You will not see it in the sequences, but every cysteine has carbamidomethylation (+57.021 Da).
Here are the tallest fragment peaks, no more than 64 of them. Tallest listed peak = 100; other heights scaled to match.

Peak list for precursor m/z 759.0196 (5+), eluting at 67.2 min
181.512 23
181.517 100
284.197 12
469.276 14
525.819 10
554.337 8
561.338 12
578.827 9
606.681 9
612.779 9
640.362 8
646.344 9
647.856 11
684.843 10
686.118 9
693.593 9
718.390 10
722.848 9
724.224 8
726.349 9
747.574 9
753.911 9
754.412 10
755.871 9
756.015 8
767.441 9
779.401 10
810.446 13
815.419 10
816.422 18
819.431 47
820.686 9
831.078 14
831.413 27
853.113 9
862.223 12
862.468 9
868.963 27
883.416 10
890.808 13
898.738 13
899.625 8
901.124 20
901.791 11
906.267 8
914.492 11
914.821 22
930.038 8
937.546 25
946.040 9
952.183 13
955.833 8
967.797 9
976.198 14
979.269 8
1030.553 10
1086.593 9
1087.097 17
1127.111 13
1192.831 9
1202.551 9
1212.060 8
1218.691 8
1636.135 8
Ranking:
* SLERLPAVALALLCEHEVGLLAAAHAGLVGELEGRR | 0.90
Formula: C166H280N50O49S
Calculated monoisotopic mass: 3790.0676 Da
Mass error: -1.6 ppm
From protein: Flagellar associated protein (CHLRE_09g387689v5, A0A2K3DDV4)
Position in protein: 1298-1333
Neutral mass: 3790.062 Da
Order not shown by the fragments: S1-A7, V8-A9, C14-L20, A23-H25, A26-R36
Peak identities: 578.827 (y11^2); 718.390 (y14^2 +AAH); 753.911 (y15^2 +A); 810.446 (y16^2 +L); 815.419 (y23^3); 853.113 (y24^3 +L); 890.808 (y25^3 +L); 914.492 (y26^3 +A); 952.183 (y27^3 +L); 767.441 (b7); 937.546 (b9 +VA); 469.276 (b9^2); 525.819 (b10^2 +L); 561.338 (b11^2 +A); 1086.593 (b20^2); 284.197 (int. VAL); 754.412 (y15^2 isotope); 914.821 (y26^3 isotope); 1087.097 (b20^2 isotope)

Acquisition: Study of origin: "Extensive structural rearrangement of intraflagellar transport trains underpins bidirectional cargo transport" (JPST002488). The sample analysed here came from Chlamydomonas reinhardtii. Sample conditions: strain: CC-4422 (dhc1b-3, mt+); genotype: dhc1b-3 temperature-sensitive dynein-2 heavy chain mutant; material: cilia; treatment: 34 °C for 10 hours, in situ DSSO cross-linking; medium: Tris-acetate-phosphate (TAP); extract: DSSO cross-linked peptides, size exclusion chromatography fraction; fraction: SEC B2. The sample was digested using trypsin. The spectra were recorded on Orbitrap Eclipse.